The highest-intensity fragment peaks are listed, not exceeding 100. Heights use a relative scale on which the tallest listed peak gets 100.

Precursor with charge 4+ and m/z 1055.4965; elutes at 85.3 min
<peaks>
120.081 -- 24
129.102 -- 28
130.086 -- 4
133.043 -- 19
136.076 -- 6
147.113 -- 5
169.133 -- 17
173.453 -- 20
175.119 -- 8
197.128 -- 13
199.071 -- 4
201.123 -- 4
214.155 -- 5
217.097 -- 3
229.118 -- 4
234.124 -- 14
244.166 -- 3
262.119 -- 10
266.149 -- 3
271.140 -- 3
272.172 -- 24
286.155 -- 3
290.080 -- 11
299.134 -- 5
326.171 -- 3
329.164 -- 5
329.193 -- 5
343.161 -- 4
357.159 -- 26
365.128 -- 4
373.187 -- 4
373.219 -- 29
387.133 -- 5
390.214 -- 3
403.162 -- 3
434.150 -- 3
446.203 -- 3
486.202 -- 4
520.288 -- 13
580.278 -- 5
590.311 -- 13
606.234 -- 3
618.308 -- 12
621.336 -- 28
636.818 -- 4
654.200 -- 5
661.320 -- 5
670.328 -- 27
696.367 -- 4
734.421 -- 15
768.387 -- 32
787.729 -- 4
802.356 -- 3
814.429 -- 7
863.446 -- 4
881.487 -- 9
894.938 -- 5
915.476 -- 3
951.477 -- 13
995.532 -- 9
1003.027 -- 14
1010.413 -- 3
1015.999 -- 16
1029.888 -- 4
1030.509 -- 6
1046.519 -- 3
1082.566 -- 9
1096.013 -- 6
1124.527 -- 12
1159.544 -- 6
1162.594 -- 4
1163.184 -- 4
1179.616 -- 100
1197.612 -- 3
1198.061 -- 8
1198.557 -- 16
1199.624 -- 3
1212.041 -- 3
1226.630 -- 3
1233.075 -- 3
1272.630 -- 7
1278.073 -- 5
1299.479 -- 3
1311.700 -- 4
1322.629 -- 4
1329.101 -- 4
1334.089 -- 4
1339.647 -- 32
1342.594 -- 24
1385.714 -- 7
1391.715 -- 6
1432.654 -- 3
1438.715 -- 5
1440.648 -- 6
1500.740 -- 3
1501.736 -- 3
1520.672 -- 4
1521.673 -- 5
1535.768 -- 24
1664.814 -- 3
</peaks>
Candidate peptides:
  NFKPMPVTDELIDKC[Carbamidomethyl]IEC[Carbamidomethyl]GFC[Carbamidomethyl]EPVC[Carbamidomethyl]PSNFLTFTPR	99%
Elemental formula: C186H284N46O56S5
Error: +4.2 ppm
Explained intensity: 80%
Bond coverage: 30 of 34
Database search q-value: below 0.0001
Organism: Sulfurospirillum multivorans
Stretches of unproven order: N1-F2, P4-M5, P6-V7, K14-C15
Peak identities:
y1: 175.119
y2: 272.172
y3: 373.219
y4: 520.288
y5: 621.336
y6: 734.421
y7: 881.487
y8: 995.532
y9: 1082.566
y10: 1179.616
y10 2+: 590.311
y11: 1339.647
y11 2+: 670.328
y12: 1438.715
y13: 1535.768
y13 2+: 768.387
y14: 1664.814
b2: 262.119
b3: 390.214
b5: 618.308
b7: 814.429
b8: 915.476
b9: 1030.509
b10: 1159.544
b10 2+: 580.278
b11: 1272.630
b11 2+: 636.818
b12: 1385.714
b13: 1500.740
b15 2+: 894.938
b16 2+: 951.477
b17 2+: 1015.999
b18 2+: 1096.013
b19 2+: 1124.527
b20 2+: 1198.061
b21 2+: 1278.073
b22 2+: 1342.594
b24 2+: 1440.648
b25 2+: 1520.672
y10-NH3: 1162.594
y11-NH3: 1322.629
y11-H2O 2+: 661.320
b3-NH3: 373.187
b22-NH3 2+: 1334.089
a2: 234.124
internal PV-CO: 169.133
internal PV: 197.128
internal VT: 201.123
internal ID: 229.118
internal EC[Carbamidomethyl]: 290.080
internal PSN: 299.134
internal EPV: 326.171
internal PVC[Carbamidomethyl]: 357.159
internal C[Carbamidomethyl]GF: 365.128
internal C[Carbamidomethyl]EP: 387.133
internal C[Carbamidomethyl]IE: 403.162
internal PSNF: 446.203
internal C[Carbamidomethyl]EPV: 486.202
imm. F: 120.081
imm. C(cam): 133.043
b20 2+ 13C: 1198.557
b13 13C: 1501.736

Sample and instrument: The study's record names Sulfurospirillum multivorans and Sulfurospirillum cavolei NBRC 109482. Proteomics of Sulfurospirillum multivorans and Sulfurospirillum cavolei to study fermentative hydrogen production. Cells were grown on pyruvate alone (fermentation) or pyruvate with fumarate as electron acceptor (respiration), and their proteomes were compared to identify the hydrogenase and enzymes involved in fermentation. Experimental condition: material: cells; extract: crude extract, short SDS gel cleanup. Digestion was done with trypsin. The spectra come from Orbitrap Fusion, and fragmentation was by HCD.